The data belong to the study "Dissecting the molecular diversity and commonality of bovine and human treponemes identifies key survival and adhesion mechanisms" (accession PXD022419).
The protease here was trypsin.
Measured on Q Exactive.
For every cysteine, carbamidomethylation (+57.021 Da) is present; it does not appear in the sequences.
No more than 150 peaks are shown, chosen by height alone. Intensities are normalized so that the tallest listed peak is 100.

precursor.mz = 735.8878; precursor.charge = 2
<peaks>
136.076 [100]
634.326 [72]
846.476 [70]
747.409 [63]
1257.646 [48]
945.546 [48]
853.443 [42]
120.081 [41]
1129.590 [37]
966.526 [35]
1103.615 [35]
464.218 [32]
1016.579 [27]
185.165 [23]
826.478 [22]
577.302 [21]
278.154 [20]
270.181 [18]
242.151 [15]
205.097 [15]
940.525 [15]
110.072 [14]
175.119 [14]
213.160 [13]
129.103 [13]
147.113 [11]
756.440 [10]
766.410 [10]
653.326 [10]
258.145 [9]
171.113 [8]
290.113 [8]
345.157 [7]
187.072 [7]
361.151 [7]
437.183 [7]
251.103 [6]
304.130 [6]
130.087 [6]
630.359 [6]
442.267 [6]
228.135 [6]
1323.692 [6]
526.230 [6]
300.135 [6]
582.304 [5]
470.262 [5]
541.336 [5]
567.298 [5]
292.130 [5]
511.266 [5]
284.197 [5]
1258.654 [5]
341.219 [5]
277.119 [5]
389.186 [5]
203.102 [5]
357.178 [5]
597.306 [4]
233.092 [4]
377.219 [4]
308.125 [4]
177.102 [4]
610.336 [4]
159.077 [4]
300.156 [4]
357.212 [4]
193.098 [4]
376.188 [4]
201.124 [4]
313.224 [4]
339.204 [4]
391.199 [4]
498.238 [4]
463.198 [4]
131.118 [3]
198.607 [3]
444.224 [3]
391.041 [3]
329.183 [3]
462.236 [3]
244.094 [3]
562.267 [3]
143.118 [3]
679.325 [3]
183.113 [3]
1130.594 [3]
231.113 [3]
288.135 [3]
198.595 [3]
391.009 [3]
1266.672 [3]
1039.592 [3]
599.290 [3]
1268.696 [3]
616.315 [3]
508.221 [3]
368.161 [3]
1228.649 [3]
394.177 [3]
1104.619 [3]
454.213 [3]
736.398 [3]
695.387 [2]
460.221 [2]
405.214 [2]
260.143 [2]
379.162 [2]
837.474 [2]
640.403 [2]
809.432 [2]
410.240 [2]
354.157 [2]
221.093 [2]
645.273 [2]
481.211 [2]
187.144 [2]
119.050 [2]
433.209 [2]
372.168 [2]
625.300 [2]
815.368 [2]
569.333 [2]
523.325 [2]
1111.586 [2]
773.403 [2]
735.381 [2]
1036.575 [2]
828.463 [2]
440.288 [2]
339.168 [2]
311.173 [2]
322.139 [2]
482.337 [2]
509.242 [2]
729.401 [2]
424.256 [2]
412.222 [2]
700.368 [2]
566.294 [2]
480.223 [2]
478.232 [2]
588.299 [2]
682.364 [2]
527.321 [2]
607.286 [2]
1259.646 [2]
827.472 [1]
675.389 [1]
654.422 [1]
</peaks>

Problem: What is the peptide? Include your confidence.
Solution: FGYSAVVLGLGEMK (prob. 99%)

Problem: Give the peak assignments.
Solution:
- imm(F), 120.081
- y1-H2O, 129.103
- y1-NH3, 130.087
- imm(Y), 136.076
- internal AV-CO, 143.118
- y1, 147.113
- internal SA, 159.077
- internal AV, 171.113
- a2, 177.102
- internal GE, 187.072
- internal GY-CO, 193.098
- b2, 205.097
- internal GY, 221.093
- internal GLG, 228.135
- internal YS-H2O, 233.092
- internal YS, 251.103
- internal SAV, 258.145
- y2-H2O, 260.143
- y2, 278.154
- internal LGL, 284.197
- internal GYS-H2O, 290.113
- internal LGE, 300.156
- internal YSA-H2O, 304.130
- internal GYS, 308.125
- internal YSA, 322.139
- internal GLGE, 357.178
- internal SAVV, 357.212
- b3, 368.161
- internal GYSA, 379.162
- y3-H2O, 389.186
- b4-H2O, 437.183
- y4, 464.218
- a5, 498.238
- b5-H2O, 508.221
- b5, 526.230
- y5, 577.302
- a6, 597.306
- b6-H2O, 607.286
- y6-H2O, 616.315
- b6, 625.300
- y6, 634.326
- y7-H2O, 729.401
- y7, 747.409
- y8-H2O, 828.463
- y8, 846.476
- y9, 945.546
- y10, 1016.579
- y11, 1103.615
- y11 13C, 1104.619
- y12, 1266.672
- y13, 1323.692
Further peaks fit a co-eluting peptide: VLGAYLSLSYLDR/2 at m/z 735.40, with y1 175.119, b2 213.160, b3 270.181, b4 341.219, y4 566.294, y5 653.326, y6 766.410, y7 853.443, y8 966.526, y9 1129.590, y11 1257.646